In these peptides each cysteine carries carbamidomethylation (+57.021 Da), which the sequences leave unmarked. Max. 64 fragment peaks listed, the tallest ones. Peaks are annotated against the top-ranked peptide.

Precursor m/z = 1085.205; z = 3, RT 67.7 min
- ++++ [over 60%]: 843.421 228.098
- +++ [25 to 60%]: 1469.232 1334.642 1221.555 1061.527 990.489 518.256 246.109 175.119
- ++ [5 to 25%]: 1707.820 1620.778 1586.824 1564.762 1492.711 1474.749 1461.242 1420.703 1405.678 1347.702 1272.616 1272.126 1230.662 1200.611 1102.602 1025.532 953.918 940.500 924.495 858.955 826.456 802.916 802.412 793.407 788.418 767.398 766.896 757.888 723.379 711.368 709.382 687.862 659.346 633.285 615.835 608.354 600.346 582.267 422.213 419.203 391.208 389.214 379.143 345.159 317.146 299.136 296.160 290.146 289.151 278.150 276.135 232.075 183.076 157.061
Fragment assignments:
m/z 175.119: y1
m/z 290.146: y2
m/z 389.214: y3
m/z 518.256: y4
m/z 633.285: y5
m/z 843.421: y7
m/z 422.213: y7²⁺
m/z 990.489: y8
m/z 1061.527: y9
m/z 1221.555: y10
m/z 1334.642: y11
m/z 1405.678: y12
m/z 1492.711: y13
m/z 1620.778: y15
m/z 1272.126: y26²⁺
m/z 1420.703: y29²⁺
m/z 1469.232: y30²⁺
m/z 246.109: b3
m/z 317.146: b4
m/z 711.368: b8
m/z 924.495: b10
m/z 1347.702: b15
m/z 157.061: b2-H2O
m/z 228.098: b3-H2O
m/z 299.136: b4-H2O
m/z 289.151: a4
m/z 232.075: internal CA
m/z 278.150: internal PPT-H2O
m/z 296.160: internal PPT
m/z 345.159: internal ALC
m/z 379.143: internal CAF
m/z 608.354: internal PPTVGR
Proposed sequence: SSAAPPTVGRPPSAAAGASGASALCAFPLDEVDR (high, 99%)
Mods: only the fixed ones; Source protein: Plexin-B1 (PLXNB1, O43157); Protein's organism: Homo sapiens; Order not shown by the fragments: S1-A3, P6-V8, G9-R10, P11-A15, A16-S19, G20-A21, P28-L29

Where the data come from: The sample was taken from Homo sapiens. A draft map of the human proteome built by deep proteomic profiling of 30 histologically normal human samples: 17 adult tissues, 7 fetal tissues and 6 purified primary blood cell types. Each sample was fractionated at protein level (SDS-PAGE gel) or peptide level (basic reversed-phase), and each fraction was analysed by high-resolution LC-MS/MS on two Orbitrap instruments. Experimental condition: clinical group: histologically normal; time: adult; material: frontal cortex; extract: basic reversed-phase peptide fractionation; method: basic reversed-phase fractionation, LTQ Orbitrap Elite; fraction: 10. Note that fragmentation was by HCD.